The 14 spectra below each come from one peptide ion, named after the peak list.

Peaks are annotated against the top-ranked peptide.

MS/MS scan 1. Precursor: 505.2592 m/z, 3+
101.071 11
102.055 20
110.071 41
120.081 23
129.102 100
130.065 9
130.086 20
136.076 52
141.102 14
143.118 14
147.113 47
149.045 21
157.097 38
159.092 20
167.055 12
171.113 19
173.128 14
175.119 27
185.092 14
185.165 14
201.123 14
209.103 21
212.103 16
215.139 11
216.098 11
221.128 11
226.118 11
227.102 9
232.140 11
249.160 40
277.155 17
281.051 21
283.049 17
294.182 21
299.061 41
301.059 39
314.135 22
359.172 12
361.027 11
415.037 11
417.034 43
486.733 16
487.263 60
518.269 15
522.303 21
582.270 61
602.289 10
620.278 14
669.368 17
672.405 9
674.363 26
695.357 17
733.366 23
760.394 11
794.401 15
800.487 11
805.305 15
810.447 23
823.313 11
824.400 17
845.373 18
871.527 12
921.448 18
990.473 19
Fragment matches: {"129.102": "a2", "487.263": "y4", "157.097": "b2", "175.119": "y1", "845.373": "y7", "101.071": "imm. Q", "602.289": "y5"}
Ranking:
  GVGSVVAVDQDPNTR, probability 0.90

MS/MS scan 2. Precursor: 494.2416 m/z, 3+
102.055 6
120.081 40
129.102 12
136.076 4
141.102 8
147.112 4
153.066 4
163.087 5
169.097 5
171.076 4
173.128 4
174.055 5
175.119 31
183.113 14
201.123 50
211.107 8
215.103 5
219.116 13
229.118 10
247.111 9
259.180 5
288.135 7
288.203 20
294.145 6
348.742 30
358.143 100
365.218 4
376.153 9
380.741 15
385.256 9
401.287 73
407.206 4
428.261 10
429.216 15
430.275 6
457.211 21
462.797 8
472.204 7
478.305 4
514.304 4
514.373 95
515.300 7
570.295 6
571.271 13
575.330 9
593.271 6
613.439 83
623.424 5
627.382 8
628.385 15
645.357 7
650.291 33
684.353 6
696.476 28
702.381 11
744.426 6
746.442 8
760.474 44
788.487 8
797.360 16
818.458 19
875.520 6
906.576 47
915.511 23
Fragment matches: {"120.081": "imm. F", "650.291": "y6", "175.119": "y1", "797.360": "y7", "571.271": "b6", "288.135": "y5-H2O++", "472.204": "b5", "593.271": "y5", "684.353": "b7", "102.055": "imm. E", "407.206": "y3"}
Ranking:
  SPTGEVIFGGETMR, probability 0.90

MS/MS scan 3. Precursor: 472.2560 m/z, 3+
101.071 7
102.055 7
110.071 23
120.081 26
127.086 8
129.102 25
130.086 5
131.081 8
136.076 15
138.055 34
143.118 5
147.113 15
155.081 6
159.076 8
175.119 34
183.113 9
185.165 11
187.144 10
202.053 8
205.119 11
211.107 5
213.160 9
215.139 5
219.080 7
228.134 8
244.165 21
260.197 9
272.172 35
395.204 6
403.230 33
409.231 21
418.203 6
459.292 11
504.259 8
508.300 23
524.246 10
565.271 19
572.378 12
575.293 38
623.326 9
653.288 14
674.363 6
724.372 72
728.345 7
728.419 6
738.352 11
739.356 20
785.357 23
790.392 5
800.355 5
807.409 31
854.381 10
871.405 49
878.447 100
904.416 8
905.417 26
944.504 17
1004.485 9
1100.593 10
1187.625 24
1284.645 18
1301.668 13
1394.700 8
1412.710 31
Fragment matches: {"129.102": "y1-H2O", "1187.625": "y11", "244.165": "y2", "1284.645": "y12-NH3", "944.504": "y8", "147.113": "y1", "1301.668": "y12", "572.378": "y5", "459.292": "y4", "1100.593": "y10", "228.134": "b2", "102.055": "imm. E", "101.071": "imm. Q", "130.086": "y1-NH3", "211.107": "b2-NH3"}
Ranking:
  LNSGVDEQLSKPK, probability 0.90

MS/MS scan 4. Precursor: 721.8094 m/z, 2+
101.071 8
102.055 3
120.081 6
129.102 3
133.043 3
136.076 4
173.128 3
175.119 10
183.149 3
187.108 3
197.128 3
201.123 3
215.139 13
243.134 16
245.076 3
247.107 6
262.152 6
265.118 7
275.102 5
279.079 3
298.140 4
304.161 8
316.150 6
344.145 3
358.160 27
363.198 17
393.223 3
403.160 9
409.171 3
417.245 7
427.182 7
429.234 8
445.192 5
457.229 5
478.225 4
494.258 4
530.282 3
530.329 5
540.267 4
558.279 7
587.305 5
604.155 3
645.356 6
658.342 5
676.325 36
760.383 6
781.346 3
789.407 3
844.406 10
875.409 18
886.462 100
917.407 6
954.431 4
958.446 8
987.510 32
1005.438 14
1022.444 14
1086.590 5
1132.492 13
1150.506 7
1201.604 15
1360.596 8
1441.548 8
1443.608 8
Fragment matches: {"875.409": "y7", "1022.444": "y8", "1132.492": "y9-H2O", "175.119": "y1", "403.160": "b3-H2O", "101.071": "imm. Q", "304.161": "y2", "958.446": "y8-CH4SO", "417.245": "y3", "265.118": "a2", "1150.506": "y9", "760.383": "y6", "645.356": "y5", "530.329": "y4", "457.229": "internal-DDLL", "275.102": "b2-H2O", "136.076": "imm. Y", "102.055": "a1", "344.145": "internal-DDL"}
Ranking:
  EYQM(+15.99)DDDLLER, probability 0.99

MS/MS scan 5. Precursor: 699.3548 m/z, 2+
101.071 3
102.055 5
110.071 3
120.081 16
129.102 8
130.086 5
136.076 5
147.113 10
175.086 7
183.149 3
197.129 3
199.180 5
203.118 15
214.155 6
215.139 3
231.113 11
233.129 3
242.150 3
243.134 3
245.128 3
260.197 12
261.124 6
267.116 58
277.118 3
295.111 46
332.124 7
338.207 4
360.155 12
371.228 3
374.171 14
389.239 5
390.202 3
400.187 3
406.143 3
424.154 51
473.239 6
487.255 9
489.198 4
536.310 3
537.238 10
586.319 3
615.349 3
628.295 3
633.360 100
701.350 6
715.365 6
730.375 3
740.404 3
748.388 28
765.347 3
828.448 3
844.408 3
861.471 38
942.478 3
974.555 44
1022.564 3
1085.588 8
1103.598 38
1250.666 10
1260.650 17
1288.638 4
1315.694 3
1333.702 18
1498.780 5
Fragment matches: {"633.360": "y5", "267.116": "a2", "424.154": "b3", "295.111": "b2", "974.555": "y8", "861.471": "y7", "1103.598": "y9", "748.388": "y6", "120.081": "imm. F", "374.171": "internal-PFE", "360.155": "b3-CH4SO", "260.197": "y2", "231.113": "b2-CH4SO", "1250.666": "y10", "537.238": "b4", "147.113": "y1", "487.255": "internal-PFEL", "1085.588": "y9-H2O", "129.102": "y1-H2O", "473.239": "b4-CH4SO", "701.350": "b6-CH4SO", "389.239": "y3", "130.086": "y1-NH3", "102.055": "imm. E", "489.198": "internal-DPFE", "371.228": "y3-H2O", "277.118": "internal-FE", "406.143": "b3-H2O", "243.134": "internal-EL", "245.128": "internal-PF", "615.349": "y5-H2O", "215.139": "internal-EL-CO", "536.310": "y4", "730.375": "y6-H2O", "765.347": "b6", "390.202": "internal-FEL"}
Ranking:
  M(+15.99)FELLDPFELK, probability 0.99

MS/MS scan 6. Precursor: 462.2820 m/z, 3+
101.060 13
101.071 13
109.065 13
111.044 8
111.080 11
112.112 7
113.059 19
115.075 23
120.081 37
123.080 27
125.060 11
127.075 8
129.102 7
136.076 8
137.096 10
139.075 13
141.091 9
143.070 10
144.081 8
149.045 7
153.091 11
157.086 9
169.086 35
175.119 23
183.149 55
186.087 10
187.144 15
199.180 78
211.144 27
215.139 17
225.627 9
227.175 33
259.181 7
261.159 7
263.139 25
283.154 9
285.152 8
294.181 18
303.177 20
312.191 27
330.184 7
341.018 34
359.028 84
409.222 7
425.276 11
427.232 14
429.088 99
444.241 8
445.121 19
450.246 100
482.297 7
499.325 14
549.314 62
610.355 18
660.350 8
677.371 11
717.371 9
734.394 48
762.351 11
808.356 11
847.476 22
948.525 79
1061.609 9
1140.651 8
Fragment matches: {"450.246": "y3", "948.525": "y8", "199.180": "a2", "549.314": "y4", "734.394": "y6", "120.081": "imm. F", "227.175": "b2", "312.191": "internal-PIT", "175.119": "y1", "847.476": "y7", "303.177": "y2", "294.181": "internal-PIT-H2O", "610.355": "internal-PITLGQ", "101.071": "imm. Q", "677.371": "y5", "425.276": "internal-LPIT", "1061.609": "y9", "225.627": "y3++", "717.371": "y6-NH3", "660.350": "y5-NH3", "1140.651": "y10-H2O", "482.297": "internal-PITLG"}
Ranking:
  LLPITLGQVFQR, probability 0.99

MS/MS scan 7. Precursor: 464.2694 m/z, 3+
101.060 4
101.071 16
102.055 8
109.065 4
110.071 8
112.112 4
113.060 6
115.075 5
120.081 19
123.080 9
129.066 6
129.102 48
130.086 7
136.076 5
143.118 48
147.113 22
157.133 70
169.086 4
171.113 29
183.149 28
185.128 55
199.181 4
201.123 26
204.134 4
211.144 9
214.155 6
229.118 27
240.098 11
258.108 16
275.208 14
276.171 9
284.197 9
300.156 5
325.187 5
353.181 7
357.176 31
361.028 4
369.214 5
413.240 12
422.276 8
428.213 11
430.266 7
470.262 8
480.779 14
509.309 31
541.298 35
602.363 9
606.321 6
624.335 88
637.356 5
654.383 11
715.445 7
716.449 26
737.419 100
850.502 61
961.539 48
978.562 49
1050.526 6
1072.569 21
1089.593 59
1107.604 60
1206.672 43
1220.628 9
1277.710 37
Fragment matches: {"737.419": "y6", "624.335": "y5", "157.133": "a2", "850.502": "y7", "1107.604": "y9", "1089.593": "y9-H2O", "185.128": "b2", "978.562": "y8", "961.539": "y8-NH3", "129.102": "y1-H2O", "143.118": "internal-AV-CO", "1206.672": "y10", "1277.710": "y11", "541.298": "b5", "509.309": "y4", "357.176": "internal-VEQ", "171.113": "internal-AV", "229.118": "internal-VE", "201.123": "internal-VE-CO", "147.113": "y1", "120.081": "imm. F", "258.108": "internal-EQ", "101.071": "imm. Q", "480.779": "y8-H2O++", "275.208": "y2", "413.240": "b4", "240.098": "internal-EQ-H2O", "654.383": "b6", "428.213": "internal-AVEQ", "284.197": "b3", "276.171": "internal-FK", "102.055": "imm. E", "422.276": "y3", "470.262": "internal-VEQI", "130.086": "y1-NH3", "606.321": "y5-H2O", "637.356": "b6-NH3", "369.214": "y6++", "300.156": "internal-AVE"}
Ranking:
  LAVEQIIDSFKK, probability 0.99

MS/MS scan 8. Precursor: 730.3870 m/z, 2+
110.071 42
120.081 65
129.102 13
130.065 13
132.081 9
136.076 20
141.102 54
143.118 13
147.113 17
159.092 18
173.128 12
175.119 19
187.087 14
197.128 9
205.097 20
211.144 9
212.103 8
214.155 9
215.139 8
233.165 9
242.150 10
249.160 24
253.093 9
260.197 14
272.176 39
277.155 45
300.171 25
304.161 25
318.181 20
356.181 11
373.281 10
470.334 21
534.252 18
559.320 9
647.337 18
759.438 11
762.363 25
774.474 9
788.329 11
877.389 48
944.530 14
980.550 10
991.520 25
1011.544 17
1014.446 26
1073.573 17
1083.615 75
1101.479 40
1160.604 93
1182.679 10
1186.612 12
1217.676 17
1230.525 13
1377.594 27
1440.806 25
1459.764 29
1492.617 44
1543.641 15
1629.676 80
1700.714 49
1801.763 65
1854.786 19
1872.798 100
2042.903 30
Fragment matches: {"1160.604": "y10", "272.176": "a2", "1459.764": "prec", "300.171": "b2", "159.092": "imm. W", "147.113": "y1", "1073.573": "y9", "260.197": "y2", "944.530": "y8", "129.102": "y1-H2O", "373.281": "y3"}
Ranking:
  LWSEDDEIVILK, probability 0.99

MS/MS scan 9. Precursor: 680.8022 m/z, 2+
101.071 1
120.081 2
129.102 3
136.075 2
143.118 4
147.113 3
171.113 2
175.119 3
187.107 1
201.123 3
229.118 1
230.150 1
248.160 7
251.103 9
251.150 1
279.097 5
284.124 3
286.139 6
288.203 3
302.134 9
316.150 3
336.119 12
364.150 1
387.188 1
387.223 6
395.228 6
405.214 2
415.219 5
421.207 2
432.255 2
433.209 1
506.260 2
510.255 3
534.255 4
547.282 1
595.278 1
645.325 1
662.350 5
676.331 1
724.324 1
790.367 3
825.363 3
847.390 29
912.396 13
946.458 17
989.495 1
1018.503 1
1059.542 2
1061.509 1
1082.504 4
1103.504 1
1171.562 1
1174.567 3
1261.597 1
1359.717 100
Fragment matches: {"912.396": "y8", "336.119": "b3", "251.103": "a2", "248.160": "y2", "279.097": "b2", "1082.504": "y10", "129.102": "y1-H2O", "147.113": "y1", "825.363": "y7", "136.075": "imm. Y", "230.150": "y2-H2O", "1018.503": "y10-CH4SO", "595.278": "y5", "724.324": "y6"}
Ranking:
  DYGISTEEAM(+15.99)TK, probability 0.99

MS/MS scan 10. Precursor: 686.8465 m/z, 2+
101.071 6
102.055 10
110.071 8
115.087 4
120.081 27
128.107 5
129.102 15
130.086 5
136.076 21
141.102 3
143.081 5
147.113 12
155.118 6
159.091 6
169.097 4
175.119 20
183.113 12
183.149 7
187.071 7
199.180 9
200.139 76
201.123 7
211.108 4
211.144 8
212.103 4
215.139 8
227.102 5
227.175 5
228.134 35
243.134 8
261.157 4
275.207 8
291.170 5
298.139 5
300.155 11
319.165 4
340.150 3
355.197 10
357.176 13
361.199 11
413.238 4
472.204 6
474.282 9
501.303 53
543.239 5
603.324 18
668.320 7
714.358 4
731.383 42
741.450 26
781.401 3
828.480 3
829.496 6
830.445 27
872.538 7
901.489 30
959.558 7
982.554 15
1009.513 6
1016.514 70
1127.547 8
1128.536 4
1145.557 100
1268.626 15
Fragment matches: {"1145.557": "y9", "200.139": "a2", "1016.514": "y8", "731.383": "y5", "228.134": "b2", "901.489": "y7", "830.445": "y6", "175.119": "y1", "603.324": "y4", "357.176": "b3", "361.199": "y2", "102.055": "imm. E", "474.282": "y3", "243.134": "internal-LE", "1127.547": "y9-H2O", "215.139": "internal-LE-CO", "187.071": "internal-DA", "472.204": "b4", "159.091": "imm. W", "101.071": "imm. Q", "543.239": "b5", "211.108": "b2-NH3", "1128.536": "y9-NH3", "714.358": "y5-NH3", "340.150": "b3-NH3"}
Ranking:
  NLEDAVQELWR, probability 0.99

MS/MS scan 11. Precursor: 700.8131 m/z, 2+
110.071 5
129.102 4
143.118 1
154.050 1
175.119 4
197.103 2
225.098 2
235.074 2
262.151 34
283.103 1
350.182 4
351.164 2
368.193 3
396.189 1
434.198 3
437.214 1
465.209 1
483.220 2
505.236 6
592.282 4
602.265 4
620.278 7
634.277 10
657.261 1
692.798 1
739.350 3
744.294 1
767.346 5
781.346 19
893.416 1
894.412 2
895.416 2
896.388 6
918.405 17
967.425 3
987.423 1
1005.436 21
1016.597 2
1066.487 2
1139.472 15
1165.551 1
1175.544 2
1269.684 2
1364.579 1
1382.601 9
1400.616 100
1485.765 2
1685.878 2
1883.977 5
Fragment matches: {"1400.616": "prec", "262.151": "y2", "1005.436": "y9", "781.346": "y7", "918.405": "y8", "1139.472": "b11", "634.277": "y6", "620.278": "b6", "505.236": "y5", "896.388": "b8", "767.346": "b7", "110.071": "imm. H", "592.282": "a6", "602.265": "b6-H2O", "175.119": "y1", "967.425": "b9", "368.193": "a4", "434.198": "y4", "739.350": "a7", "225.098": "internal-SH", "1175.544": "y11", "483.220": "b5", "197.103": "internal-SH-CO", "396.189": "b4", "283.103": "b3", "987.423": "y9-H2O", "465.209": "b5-H2O"}
Ranking:
  (-17.03)-QNGISHFEAGDSR, probability 0.99

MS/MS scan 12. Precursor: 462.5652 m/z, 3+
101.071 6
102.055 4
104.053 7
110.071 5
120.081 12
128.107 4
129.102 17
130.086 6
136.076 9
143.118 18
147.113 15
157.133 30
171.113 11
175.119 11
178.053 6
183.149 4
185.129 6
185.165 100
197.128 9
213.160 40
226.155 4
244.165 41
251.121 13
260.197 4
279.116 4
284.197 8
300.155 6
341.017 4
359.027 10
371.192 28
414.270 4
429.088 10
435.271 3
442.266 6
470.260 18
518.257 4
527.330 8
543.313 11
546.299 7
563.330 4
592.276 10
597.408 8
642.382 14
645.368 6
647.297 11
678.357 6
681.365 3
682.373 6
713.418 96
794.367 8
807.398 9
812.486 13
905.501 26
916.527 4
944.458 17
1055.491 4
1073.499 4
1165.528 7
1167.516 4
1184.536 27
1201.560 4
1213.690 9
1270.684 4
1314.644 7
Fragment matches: {"157.133": "a2", "371.192": "internal-LQE", "1184.536": "y9-NH3", "944.458": "y7", "120.081": "imm. F", "175.119": "y1", "592.276": "y9-H2O++", "807.398": "y6", "546.299": "y4-NH3", "1314.644": "y10", "185.129": "b2", "678.357": "y5", "101.071": "imm. Q", "110.071": "imm. H", "102.055": "imm. E", "1073.499": "y8", "1055.491": "y8-H2O", "563.330": "y4", "1201.560": "y9", "435.271": "y3"}
Ranking:
  ALQEHEDQFLR, probability 0.99

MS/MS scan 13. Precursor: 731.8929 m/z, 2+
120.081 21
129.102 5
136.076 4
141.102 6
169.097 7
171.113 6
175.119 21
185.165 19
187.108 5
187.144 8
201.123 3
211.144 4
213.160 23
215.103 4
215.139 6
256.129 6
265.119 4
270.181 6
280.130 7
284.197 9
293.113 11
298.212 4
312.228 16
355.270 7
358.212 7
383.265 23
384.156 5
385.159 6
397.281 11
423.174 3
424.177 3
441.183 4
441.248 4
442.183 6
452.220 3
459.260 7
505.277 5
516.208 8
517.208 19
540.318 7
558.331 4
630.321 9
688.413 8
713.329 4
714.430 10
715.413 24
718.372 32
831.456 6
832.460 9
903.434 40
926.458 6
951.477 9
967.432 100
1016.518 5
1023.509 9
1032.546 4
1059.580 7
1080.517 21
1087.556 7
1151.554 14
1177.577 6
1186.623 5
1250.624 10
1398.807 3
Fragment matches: {"967.432": "y8", "903.434": "y8-CH4SO", "213.160": "b2", "383.265": "b4", "175.119": "y1", "1080.517": "y9", "185.165": "a2", "312.228": "b3", "1151.554": "y10", "1250.624": "y11", "284.197": "internal-VAL", "355.270": "a4", "1087.556": "y10-CH4SO", "270.181": "internal-VVA", "1016.518": "y9-CH4SO", "1186.623": "y11-CH4SO"}
Ranking:
  IVVALPTM(+15.99)VTSC(+57.02)R, probability 0.90

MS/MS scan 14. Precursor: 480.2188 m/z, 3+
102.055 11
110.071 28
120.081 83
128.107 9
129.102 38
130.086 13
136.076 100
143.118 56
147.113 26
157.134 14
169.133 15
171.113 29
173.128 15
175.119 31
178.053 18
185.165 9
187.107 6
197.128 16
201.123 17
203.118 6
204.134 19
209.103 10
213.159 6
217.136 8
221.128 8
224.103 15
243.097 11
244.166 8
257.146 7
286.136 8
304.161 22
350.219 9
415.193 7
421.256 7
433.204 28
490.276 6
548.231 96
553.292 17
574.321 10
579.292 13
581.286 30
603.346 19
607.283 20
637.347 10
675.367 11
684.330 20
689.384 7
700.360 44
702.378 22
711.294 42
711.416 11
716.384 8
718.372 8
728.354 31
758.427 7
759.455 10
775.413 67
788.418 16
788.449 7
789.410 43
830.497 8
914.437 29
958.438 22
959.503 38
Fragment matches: {"136.076": "imm. Y", "548.231": "y4", "120.081": "imm. F", "700.360": "a6", "711.294": "y5", "728.354": "b6", "175.119": "y1", "581.286": "b5", "433.204": "y3", "110.071": "imm. H", "304.161": "y2", "553.292": "a5", "102.055": "imm. E", "185.165": "a2", "350.219": "b3", "421.256": "b4", "415.193": "y3-H2O", "213.159": "b2"}
Ranking:
  IVHAC(+57.02)FYDEER, probability 0.99

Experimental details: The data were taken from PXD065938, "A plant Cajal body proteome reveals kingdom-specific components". Source species: Nicotiana benthamiana. Enzymatic digestion was performed using trypsin. Charge deconvolution was applied to those fragments whose charge was readable.